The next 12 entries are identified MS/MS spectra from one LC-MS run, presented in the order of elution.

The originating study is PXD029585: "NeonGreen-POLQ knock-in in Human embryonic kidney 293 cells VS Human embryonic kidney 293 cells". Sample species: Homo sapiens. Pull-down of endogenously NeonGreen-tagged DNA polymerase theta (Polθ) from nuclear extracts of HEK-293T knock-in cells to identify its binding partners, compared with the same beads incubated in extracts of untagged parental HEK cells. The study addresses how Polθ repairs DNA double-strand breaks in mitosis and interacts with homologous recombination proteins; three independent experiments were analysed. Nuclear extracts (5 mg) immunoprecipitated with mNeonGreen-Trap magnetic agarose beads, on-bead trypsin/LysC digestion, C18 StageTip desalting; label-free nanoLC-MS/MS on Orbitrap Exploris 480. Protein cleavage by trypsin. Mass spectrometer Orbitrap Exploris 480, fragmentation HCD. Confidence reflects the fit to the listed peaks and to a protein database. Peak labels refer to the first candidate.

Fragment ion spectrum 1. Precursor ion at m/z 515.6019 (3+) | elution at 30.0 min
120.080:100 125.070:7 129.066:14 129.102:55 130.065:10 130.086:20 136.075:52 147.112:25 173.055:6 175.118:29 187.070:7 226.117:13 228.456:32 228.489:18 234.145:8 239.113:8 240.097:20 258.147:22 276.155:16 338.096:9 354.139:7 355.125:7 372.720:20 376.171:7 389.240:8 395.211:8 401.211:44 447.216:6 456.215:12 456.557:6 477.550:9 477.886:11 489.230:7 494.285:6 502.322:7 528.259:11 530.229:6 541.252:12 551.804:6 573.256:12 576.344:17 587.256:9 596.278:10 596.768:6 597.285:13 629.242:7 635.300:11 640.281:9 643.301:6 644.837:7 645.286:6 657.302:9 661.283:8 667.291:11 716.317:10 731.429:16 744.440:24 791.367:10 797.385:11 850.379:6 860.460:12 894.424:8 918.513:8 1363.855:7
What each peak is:
y1-H2O: 129.102
y1: 147.112
y2-H2O: 258.147
y1-NH3: 130.086
b2-NH3: 240.097
y6: 731.429
y2: 276.155
y7: 860.460
y3: 389.240
b2-H2O: 239.113
b3-NH3: 355.125
b3-H2O: 354.139
y4: 502.322
y11²⁺: 644.837
y9²⁺: 551.804
Potential peptides:
  QQDANKETQLLEK (almost certain)
Precursor mass error: -0.2 ppm
Neutral mass: 1543.784 Da

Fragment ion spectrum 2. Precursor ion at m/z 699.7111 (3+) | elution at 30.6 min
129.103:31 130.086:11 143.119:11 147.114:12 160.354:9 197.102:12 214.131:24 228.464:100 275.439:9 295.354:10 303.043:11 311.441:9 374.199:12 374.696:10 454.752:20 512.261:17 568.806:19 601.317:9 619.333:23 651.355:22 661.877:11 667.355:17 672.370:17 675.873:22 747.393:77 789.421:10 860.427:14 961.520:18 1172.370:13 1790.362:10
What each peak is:
y7: 747.393
y1-H2O: 129.103
b2: 214.131
b11²⁺: 619.333
b6: 651.355
b12²⁺: 675.873
b8²⁺: 454.752
b10²⁺: 568.806
y9: 961.520
b12-NH3²⁺: 667.355
b9²⁺: 512.261
b2-NH3: 197.102
y7²⁺: 374.199
y1: 147.114
y1-NH3: 130.086
Potential peptides:
  GRPPKDEKDLTIPESSTVK (highly likely)
Precursor mass error: +0.1 ppm
Neutral mass: 2096.111 Da

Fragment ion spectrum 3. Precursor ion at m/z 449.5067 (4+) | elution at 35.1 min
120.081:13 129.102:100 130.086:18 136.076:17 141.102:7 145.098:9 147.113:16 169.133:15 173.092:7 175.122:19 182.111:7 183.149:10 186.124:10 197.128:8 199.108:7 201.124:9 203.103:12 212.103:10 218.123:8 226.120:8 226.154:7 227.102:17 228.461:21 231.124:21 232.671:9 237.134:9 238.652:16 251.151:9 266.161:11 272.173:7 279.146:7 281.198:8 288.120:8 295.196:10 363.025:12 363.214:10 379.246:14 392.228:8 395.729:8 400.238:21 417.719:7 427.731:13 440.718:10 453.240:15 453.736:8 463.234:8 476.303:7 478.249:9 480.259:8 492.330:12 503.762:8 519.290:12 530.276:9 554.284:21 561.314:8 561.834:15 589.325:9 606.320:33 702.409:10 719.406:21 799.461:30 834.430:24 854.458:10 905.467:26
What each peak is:
y5: 606.320
y8: 905.467
y7: 834.430
y10²⁺: 554.284
y6: 719.406
y1: 175.122
y8²⁺: 453.240
b3: 379.246
b4: 492.330
y4: 519.290
b2: 266.161
b5²⁺: 295.196
int. TAD: 288.120
y9²⁺: 503.762
y7²⁺: 417.719
Potential peptides:
  KHLLPVTTADLSSKER (almost certain)
Precursor mass error: -1.3 ppm
Neutral mass: 1793.998 Da

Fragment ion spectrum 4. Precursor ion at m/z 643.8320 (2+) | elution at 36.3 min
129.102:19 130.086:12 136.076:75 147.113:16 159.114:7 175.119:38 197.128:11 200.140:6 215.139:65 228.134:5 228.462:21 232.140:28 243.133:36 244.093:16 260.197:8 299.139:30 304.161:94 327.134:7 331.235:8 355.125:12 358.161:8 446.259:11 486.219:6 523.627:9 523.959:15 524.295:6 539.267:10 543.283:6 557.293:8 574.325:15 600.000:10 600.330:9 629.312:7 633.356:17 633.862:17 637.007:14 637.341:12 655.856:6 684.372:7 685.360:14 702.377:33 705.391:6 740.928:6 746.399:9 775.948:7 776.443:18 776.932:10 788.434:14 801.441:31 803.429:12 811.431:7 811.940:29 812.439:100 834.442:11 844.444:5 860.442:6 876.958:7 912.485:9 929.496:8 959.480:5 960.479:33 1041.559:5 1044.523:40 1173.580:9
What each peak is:
a2: 215.139
y9: 1044.523
b2: 243.133
y6: 702.377
y7: 801.441
y1-H2O: 129.102
y1: 147.113
y5: 574.325
y6-NH3: 685.360
y1-NH3: 130.086
y4: 446.259
y10: 1173.580
y8-NH3: 912.485
b3: 358.161
y5-NH3: 557.293
y8: 929.496
y2: 260.197
y3: 331.235
y6-H2O: 684.372
b4: 486.219
Potential peptides:
  LEDQVQQDAIK (almost certain)
Precursor mass error: -1.5 ppm
Neutral mass: 1285.649 Da

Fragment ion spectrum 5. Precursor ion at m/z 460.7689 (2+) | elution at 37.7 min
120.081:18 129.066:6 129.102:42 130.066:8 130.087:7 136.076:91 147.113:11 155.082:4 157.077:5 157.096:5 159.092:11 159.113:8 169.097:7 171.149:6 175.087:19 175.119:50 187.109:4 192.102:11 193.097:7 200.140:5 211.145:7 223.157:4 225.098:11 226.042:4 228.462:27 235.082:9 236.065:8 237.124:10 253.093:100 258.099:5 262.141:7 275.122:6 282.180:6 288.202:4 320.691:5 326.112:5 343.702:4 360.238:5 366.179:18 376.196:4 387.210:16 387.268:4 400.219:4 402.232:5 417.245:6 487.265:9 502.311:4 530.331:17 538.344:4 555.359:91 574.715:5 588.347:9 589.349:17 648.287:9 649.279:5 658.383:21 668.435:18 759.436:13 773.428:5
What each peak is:
b2: 253.093
y5: 555.359
y1: 175.119
y6: 668.435
b3: 366.179
a2: 225.098
b2-H2O: 235.082
int. IPA: 282.180
y5-NH3: 538.344
y3: 387.268
Potential peptides:
  DHIPALVR (highly likely)
Precursor mass error: -0.8 ppm
Neutral mass: 919.523 Da

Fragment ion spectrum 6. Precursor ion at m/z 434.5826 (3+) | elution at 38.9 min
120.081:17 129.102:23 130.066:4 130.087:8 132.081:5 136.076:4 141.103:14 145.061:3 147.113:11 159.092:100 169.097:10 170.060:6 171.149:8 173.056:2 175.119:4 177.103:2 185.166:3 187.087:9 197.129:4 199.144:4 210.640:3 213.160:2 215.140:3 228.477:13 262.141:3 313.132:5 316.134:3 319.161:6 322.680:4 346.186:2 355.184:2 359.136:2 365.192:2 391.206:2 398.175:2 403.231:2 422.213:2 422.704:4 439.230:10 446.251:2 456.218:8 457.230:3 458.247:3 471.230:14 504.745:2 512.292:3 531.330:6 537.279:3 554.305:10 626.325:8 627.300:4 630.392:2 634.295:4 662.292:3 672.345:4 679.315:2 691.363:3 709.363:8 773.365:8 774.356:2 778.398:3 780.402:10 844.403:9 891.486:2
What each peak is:
imm W: 159.092
y1-H2O: 129.102
y1: 147.113
y1-NH3: 130.087
y4: 531.330
b5: 672.345
y5: 630.392
Potential peptides:
  TDRWLVIDRK (highly likely)
Precursor mass error: +0.6 ppm
Neutral mass: 1300.726 Da
Looks chimeric with: DGWPAM(ox)GIHGDK (3+, m/z 433.86): b2 173.056, y2 262.141, y3 319.161, b3 359.136, y4 456.218, y6 626.325, y7 773.365, y8 844.403

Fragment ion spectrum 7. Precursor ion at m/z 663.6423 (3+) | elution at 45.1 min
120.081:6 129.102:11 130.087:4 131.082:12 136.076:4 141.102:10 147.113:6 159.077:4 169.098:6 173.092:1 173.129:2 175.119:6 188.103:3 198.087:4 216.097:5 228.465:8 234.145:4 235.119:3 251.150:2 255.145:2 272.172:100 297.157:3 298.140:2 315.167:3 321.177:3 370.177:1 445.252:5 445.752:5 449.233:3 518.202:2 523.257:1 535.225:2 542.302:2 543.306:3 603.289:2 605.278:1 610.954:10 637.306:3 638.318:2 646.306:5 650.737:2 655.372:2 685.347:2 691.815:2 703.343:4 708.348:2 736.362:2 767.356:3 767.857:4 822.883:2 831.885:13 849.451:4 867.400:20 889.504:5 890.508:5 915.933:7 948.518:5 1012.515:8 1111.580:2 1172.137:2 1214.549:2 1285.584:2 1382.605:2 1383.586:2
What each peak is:
y15²⁺: 867.400
y14²⁺: 831.885
a2: 131.082
y1-H2O: 129.102
y16³⁺: 610.954
y16²⁺: 915.933
y1: 147.113
y13²⁺ 13C: 767.857
b2: 159.077
y1-NH3: 130.087
y2: 234.145
y13²⁺: 767.356
y4: 449.233
y3: 321.177
int. PAE: 298.140
y14-H2O²⁺: 822.883
Potential peptides:
  SAPAEEQLRGPCWDQSSK (highly likely)
Precursor mass error: -0.4 ppm
Neutral mass: 1987.905 Da

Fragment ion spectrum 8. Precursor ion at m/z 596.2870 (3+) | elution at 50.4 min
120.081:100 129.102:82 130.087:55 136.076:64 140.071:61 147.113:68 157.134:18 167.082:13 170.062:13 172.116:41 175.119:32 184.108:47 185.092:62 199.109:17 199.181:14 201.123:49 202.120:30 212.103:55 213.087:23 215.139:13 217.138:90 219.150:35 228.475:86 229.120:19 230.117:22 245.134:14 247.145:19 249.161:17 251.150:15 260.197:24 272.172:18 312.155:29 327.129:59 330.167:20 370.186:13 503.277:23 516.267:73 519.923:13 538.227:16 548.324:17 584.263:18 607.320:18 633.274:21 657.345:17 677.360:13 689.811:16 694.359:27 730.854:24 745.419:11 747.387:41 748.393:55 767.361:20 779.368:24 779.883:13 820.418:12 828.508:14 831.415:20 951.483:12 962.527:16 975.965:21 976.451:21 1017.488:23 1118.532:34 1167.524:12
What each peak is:
y1-H2O: 129.102
y1: 147.113
int. PND: 327.129
y1-NH3: 130.087
b2-H2O: 212.103
y10: 1118.532
a2: 202.120
int. DLT-H2O: 312.155
y6: 694.359
y13²⁺: 730.854
y14²⁺: 779.368
y2: 260.197
b2-NH3: 213.087
y9: 1017.488
b2: 230.117
b12-H2O²⁺: 633.274
y7: 831.415
int. DLT: 330.167
y5: 607.320
b5-H2O: 538.227
b13-H2O²⁺: 689.811
Potential peptides:
  QTPNDLTGEHSCIMLK (almost certain)
Precursor mass error: +0.1 ppm
Neutral mass: 1785.839 Da

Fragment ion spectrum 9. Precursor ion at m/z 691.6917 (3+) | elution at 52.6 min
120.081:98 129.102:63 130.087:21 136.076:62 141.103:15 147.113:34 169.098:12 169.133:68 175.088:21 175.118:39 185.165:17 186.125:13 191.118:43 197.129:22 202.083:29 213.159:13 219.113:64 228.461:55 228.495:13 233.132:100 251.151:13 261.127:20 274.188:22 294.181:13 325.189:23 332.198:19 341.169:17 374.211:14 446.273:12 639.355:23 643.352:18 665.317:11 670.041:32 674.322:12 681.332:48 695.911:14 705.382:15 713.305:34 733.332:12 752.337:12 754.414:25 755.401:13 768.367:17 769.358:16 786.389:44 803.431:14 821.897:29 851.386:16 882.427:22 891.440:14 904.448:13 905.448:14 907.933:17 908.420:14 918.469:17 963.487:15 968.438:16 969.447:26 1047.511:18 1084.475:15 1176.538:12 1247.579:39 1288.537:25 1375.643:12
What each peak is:
imm F: 120.081
b2: 219.113
y1-H2O: 129.102
y15²⁺: 786.389
a2: 191.118
y12: 1247.579
y1: 147.113
y16²⁺: 821.897
int. PVQ: 325.189
y1-NH3: 130.087
b3: 332.198
y10: 1047.511
y9: 918.469
y19²⁺: 963.487
y8: 803.431
y13: 1375.643
y4: 446.273
y11: 1176.538
Potential peptides:
  FALVAPVQAEEDSGNVNGKK (almost certain)
Precursor mass error: -0.3 ppm
Neutral mass: 2072.053 Da

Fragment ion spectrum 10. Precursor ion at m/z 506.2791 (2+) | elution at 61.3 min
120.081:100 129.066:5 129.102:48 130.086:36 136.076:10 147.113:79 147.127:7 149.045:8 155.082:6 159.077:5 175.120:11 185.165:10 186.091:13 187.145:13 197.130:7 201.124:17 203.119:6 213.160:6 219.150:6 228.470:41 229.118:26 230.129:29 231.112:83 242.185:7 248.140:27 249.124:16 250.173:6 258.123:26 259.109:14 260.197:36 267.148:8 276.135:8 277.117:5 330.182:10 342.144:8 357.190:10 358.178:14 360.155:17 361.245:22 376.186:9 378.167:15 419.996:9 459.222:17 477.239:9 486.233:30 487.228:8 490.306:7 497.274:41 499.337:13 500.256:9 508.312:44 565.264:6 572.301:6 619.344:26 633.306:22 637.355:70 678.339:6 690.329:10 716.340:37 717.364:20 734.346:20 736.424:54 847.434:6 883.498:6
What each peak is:
imm F: 120.081
int. FT-H2O: 231.112
y1: 147.113
y5: 637.355
y6: 736.424
y1-H2O: 129.102
y4: 508.312
precursor-H2O²⁺: 497.274
y2: 260.197
y1-NH3: 130.086
b4-H2O: 486.233
a2: 248.140
y5-H2O: 619.344
b2-H2O: 258.123
int. VE: 229.118
b5-H2O: 633.306
y3: 361.245
b6-H2O: 734.346
int. EFT-H2O: 360.155
int. VE-CO: 201.124
int. FT: 249.124
int. EFT: 378.167
b3-NH3: 358.178
b2-NH3: 259.109
b3-H2O: 357.190
int. FVE: 376.186
b2: 276.135
y4-H2O: 490.306
y2-H2O: 242.185
y7: 883.498
b7-H2O: 847.434
int. EF: 277.117
Potential peptides:
  QFVEFTIK (almost certain)
Precursor mass error: -0.0 ppm
Neutral mass: 1010.544 Da

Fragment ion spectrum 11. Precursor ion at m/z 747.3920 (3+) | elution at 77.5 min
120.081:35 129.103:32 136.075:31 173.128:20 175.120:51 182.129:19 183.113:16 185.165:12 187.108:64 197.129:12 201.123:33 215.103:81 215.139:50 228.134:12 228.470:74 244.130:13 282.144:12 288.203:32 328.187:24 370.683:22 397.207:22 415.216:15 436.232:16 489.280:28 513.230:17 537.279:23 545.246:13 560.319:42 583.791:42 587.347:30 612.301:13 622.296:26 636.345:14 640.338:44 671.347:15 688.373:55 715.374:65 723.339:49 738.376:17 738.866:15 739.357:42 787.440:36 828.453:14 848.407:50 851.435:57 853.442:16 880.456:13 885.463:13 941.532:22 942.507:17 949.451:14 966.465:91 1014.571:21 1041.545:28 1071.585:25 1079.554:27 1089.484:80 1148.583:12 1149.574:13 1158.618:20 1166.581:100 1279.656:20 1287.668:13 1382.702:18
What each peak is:
y6: 715.374
y1: 175.120
a2: 215.139
y2: 288.203
y8: 941.532
y7: 828.453
y16²⁺: 885.463
b3-H2O: 282.144
Potential peptides:
  ELGGLGMLSM(ox)GHVLIPQSDLR at M+1 (highly likely)
Neutral mass: 2239.154 Da (M+1 peak)

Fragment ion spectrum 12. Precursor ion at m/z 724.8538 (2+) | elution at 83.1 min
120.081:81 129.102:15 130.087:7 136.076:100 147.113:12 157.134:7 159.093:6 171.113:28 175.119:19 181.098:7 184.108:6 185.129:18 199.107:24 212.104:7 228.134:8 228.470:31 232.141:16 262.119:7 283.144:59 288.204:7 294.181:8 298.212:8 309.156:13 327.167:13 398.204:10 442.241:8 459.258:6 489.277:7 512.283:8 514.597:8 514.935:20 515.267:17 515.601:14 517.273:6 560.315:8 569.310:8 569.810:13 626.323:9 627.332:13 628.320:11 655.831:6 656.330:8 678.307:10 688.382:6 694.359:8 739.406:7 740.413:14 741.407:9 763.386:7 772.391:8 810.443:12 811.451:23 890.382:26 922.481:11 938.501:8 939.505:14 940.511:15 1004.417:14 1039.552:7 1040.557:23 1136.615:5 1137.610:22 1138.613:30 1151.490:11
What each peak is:
imm F: 120.081
y7: 890.382
y1: 175.119
b2: 185.129
y8: 1004.417
y9: 1151.490
y5: 678.307
b3: 298.212
a2: 157.134
imm W: 159.093
Potential peptides:
  LALFNPDVCWDR (almost certain)
Precursor mass error: +0.8 ppm
Neutral mass: 1447.693 Da